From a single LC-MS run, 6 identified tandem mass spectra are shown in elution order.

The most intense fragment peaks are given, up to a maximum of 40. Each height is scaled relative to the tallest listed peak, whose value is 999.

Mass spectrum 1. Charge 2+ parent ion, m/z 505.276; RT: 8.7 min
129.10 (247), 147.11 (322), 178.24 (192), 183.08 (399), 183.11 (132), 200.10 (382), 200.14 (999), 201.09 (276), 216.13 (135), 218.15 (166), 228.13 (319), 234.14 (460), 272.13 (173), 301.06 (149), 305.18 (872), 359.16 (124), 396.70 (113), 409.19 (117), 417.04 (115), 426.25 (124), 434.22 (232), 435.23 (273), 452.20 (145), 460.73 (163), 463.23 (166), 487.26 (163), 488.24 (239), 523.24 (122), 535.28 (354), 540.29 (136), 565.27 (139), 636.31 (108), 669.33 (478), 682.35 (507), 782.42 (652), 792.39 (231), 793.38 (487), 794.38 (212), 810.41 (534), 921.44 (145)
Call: NLIENHAAK
Certainty: 0.99
Explained peaks:
m/z 200.14: a2
m/z 782.42: y7
m/z 669.33: y6
m/z 147.11: y1
m/z 228.13: b2
m/z 129.10: y1-H2O
m/z 792.39: b7
m/z 218.15: y2
m/z 540.29: y5
m/z 426.25: y4
m/z 396.70: b7++

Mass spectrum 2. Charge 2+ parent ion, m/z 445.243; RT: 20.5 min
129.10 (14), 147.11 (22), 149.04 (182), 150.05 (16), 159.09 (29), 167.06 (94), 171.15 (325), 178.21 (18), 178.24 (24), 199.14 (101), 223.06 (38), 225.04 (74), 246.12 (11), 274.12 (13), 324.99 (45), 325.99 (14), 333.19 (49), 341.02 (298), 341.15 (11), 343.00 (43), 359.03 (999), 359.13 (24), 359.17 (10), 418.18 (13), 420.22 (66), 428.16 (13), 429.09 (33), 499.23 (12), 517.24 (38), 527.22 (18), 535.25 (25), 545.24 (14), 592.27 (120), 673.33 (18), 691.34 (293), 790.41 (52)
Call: VVVGDSWK
Certainty: 0.99
Explained peaks:
m/z 171.15: a2
m/z 691.34: y6
m/z 592.27: y5
m/z 199.14: b2
m/z 420.22: y3
m/z 790.41: y7
m/z 333.19: y2
m/z 517.24: y4-H2O
m/z 159.09: imm W
m/z 535.25: y4
m/z 147.11: y1
m/z 673.33: y6-H2O
m/z 129.10: y1-H2O

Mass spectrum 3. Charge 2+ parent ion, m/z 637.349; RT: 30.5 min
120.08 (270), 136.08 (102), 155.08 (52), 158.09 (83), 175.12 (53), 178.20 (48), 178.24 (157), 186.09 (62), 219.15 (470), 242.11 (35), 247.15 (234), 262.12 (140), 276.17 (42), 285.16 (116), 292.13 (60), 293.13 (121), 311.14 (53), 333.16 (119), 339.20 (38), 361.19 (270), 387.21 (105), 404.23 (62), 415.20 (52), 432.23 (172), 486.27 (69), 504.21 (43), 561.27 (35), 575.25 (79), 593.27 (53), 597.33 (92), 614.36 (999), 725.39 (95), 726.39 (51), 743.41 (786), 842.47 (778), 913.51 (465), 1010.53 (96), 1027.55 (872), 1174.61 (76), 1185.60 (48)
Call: VFNAVEPQLTR
Certainty: 0.99
Explained peaks:
m/z 614.36: y5
m/z 1027.55: y9
m/z 743.41: y6
m/z 842.47: y7
m/z 219.15: a2
m/z 913.51: y8
m/z 120.08: imm F
m/z 361.19: b3
m/z 247.15: b2
m/z 432.23: b4
m/z 262.12: internal FN
m/z 285.16: internal NAV
m/z 1010.53: y9-NH3
m/z 725.39: y6-H2O
m/z 597.33: y5-NH3
m/z 158.09: y1-NH3
m/z 1174.61: y10
m/z 404.23: a4
m/z 186.09: internal NA
m/z 175.12: y1
m/z 415.20: b4-NH3
m/z 726.39: y6-NH3
m/z 276.17: y2
m/z 339.20: internal PQL

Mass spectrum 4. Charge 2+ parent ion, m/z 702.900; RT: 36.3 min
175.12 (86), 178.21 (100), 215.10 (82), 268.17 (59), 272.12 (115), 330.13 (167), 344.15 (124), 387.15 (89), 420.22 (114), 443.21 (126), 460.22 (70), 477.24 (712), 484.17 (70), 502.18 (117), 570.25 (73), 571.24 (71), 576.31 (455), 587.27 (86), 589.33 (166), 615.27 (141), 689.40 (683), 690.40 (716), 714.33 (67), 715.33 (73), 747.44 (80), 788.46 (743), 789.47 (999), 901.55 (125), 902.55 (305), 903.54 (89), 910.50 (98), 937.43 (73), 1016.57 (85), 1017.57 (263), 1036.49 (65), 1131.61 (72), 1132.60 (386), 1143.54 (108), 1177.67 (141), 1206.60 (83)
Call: INPGLYVFEKPK
Certainty: 0.90
Explained peaks:
m/z 589.33: y10++
m/z 1177.67: y10
m/z 910.50: y7
m/z 747.44: y6
Probable second peptide in the scan: GDVDDIVLVGGSTR/2 at m/z 701.86, with y1 175.12, b3 272.12, b4 387.15, y4 420.22, y5 477.24, y6 576.31, y7 689.40, b7 714.33, y8 788.46, y9 901.55, y10 1016.57

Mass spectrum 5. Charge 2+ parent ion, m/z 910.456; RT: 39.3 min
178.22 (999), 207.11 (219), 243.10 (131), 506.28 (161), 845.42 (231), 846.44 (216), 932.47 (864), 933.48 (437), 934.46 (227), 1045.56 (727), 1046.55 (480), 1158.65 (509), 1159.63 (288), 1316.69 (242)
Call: AYGPDGTLLSTTHSMLR
Certainty: 0.90
Explained peaks:
m/z 932.47: y8
m/z 1045.56: y9
m/z 1158.65: y10
m/z 1316.69: y12
m/z 845.42: y7
m/z 207.11: a2
m/z 506.28: y4

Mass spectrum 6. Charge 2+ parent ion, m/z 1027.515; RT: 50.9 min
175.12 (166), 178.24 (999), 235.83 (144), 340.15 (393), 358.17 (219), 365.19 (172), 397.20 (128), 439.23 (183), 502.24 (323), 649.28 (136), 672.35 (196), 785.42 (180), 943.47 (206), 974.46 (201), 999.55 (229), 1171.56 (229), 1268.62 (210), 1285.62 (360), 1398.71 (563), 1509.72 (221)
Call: EIDVAQLNGDVDIAVHSMK
Certainty: 0.90
Explained peaks:
m/z 1398.71: y13
m/z 340.15: b3-H2O
m/z 1285.62: y12
m/z 502.24: y4
m/z 1171.56: y11
m/z 1509.72: y14-NH3
m/z 358.17: b3
m/z 1268.62: y12-NH3
m/z 672.35: y6
m/z 785.42: y7
m/z 365.19: y3

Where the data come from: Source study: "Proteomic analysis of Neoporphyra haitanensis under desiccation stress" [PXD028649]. Organism: Pyropia haitanensis. Freeze-dried thalli lysed in SDT buffer, acetone-precipitated, trypsin-digested, desalted; peptides fractionated and analysed by nano-LC (Easy-nLC 1200, PepMap C18) MS/MS on an Orbitrap Fusion Lumos; label-free quantification. Sample details: material: thalli; treatment: desiccation to 5% relative water content. Protein cleavage by trypsin. These are HCD spectra acquired on Orbitrap Fusion Lumos.